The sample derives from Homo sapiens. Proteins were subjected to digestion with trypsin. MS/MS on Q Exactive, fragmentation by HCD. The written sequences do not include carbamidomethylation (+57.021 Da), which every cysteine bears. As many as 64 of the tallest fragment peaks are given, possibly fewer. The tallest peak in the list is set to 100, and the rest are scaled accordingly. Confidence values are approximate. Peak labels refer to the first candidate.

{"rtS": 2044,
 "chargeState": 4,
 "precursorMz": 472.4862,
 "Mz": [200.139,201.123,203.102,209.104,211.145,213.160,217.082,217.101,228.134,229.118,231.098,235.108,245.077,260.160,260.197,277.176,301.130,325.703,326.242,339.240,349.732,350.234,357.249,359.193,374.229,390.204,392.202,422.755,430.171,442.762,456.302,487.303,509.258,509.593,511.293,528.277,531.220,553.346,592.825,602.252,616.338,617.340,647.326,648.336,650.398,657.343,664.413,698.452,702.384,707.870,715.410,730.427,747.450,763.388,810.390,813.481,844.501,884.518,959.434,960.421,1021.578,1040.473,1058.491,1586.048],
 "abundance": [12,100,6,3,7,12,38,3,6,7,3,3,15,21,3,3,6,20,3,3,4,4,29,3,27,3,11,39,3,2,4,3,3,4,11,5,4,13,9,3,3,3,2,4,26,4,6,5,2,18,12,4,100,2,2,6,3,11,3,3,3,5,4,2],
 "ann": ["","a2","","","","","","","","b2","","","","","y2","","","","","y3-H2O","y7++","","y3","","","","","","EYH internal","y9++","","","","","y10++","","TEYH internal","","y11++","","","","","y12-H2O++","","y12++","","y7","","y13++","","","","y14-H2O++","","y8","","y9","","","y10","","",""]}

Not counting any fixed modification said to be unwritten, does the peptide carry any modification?
No modification to report.

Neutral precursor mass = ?
1885.916 Da, obtained as 4 × (m/z − 1.00728).

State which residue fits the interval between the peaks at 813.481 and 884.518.
Spacing 71.037 -> alanine (A), residue mass 71.037.

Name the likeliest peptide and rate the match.
DIDETEYHADGGKVPIK
Confidence in the match: 99%
Other possibilities: none found

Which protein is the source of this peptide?
Receptor tyrosine-protein kinase erbB-2 (ERBB2, P04626), residues 871 to 887.

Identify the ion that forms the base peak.
Assignment for m/z 201.123: a2, i.e. the first 2 residues (DI), charge 1+, minus CO.

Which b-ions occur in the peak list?
b2.